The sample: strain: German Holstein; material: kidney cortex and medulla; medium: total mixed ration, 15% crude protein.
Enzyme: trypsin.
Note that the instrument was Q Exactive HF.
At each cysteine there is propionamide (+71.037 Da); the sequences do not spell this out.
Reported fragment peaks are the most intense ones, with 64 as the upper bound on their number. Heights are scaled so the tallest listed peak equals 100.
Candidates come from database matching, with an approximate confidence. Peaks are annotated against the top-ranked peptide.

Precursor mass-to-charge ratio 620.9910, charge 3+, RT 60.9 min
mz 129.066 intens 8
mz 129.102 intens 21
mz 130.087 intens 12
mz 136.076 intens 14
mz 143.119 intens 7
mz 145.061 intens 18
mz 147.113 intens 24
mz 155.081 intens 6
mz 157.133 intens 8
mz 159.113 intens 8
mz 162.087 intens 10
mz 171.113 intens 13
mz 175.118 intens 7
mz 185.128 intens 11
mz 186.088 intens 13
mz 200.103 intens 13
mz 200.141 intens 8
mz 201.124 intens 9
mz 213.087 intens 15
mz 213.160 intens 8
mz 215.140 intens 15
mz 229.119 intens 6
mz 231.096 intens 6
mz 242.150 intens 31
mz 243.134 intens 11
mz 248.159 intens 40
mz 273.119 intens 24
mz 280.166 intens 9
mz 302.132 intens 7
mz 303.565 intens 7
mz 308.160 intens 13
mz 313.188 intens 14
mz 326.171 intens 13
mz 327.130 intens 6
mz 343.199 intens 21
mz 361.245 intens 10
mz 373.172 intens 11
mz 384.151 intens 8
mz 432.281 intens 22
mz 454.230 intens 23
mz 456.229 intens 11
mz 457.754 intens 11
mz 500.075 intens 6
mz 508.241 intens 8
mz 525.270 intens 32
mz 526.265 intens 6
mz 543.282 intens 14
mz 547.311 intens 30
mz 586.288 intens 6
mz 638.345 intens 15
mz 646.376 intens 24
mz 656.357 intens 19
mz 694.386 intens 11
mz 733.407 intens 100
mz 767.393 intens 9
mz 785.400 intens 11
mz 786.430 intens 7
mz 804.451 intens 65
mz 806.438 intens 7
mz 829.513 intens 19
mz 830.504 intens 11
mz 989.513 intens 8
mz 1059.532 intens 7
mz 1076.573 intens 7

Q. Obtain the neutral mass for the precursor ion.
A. Using (m/z − 1.00728) × 3, the mass is 1859.951 Da.

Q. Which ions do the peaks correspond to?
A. {"129.102": "y1-18", "130.087": "y1-17", "145.061": "SG internal", "147.113": "y1", "157.133": "AL-28 internal", "185.128": "AL internal", "186.088": "GQ internal", "200.103": "QA internal", "213.087": "b2-18", "215.140": "TL internal", "231.096": "b2", "242.150": "LQ internal", "243.134": "LE internal", "248.159": "y2", "273.119": "SGQ internal", "302.132": "SVD internal", "313.188": "LQA internal", "326.171": "b3-18", "343.199": "TLQ internal", "361.245": "y3", "373.172": "ASVD internal", "432.281": "y4", "454.230": "b4-18", "457.754": "y9-18^2", "525.270": "b5-18", "543.282": "b5", "547.311": "y5", "638.345": "b6-18", "646.376": "y6", "656.357": "b6", "733.407": "y7", "767.393": "b7-18", "785.400": "b7", "786.430": "y8-18", "804.451": "y8", "989.513": "y10", "1059.532": "y11-17", "1076.573": "y11"}

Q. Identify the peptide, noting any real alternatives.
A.
* ETLQALESGQASVDAITK (prob. 0.99)

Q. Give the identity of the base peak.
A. m/z 733.407 = y7; the last 7 residues (SVDAITK), charge 1+.